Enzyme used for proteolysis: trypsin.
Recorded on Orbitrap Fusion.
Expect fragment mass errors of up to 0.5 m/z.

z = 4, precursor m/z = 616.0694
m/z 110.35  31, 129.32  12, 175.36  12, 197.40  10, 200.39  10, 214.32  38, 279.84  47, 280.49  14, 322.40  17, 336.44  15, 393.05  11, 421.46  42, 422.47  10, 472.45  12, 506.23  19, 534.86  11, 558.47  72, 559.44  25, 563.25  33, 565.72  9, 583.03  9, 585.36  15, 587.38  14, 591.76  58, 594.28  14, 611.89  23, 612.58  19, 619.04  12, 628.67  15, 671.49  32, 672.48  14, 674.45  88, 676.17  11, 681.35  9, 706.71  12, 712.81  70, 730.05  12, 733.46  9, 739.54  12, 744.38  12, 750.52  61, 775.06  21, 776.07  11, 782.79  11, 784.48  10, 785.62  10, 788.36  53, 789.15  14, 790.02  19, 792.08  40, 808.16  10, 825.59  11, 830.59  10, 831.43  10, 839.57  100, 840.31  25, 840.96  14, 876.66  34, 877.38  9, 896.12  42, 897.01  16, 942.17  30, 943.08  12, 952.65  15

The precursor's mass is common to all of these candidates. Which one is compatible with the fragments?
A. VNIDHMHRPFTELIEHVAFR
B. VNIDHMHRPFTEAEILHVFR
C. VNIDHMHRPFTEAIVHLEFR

Answer B: VNIDHMHRPFTEAEILHVFR. Matched b and y ions per candidate: 17 for A, 25 for B and 18 for C.

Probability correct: 99%
Assignments:
110.35: immonium H
175.36: y1
214.32: b2
279.84: y4++
322.40: y2
336.44: y5++
393.05: y6++
421.46: y3
422.47: y3 isotope
558.47: y4
559.44: y4 isotope
611.89: prec-H2O++++
671.49: y5
672.48: y5 isotope
674.45: y16+++
712.81: y17+++
730.05: y12++
739.54: b12++
750.52: y18+++
775.06: b13++
788.36: y19+++
808.16: y13++
830.59: b14-H2O++ or b7-NH3
839.57: b14++
876.66: y14++
896.12: b15++
942.17: y15++
952.65: b16++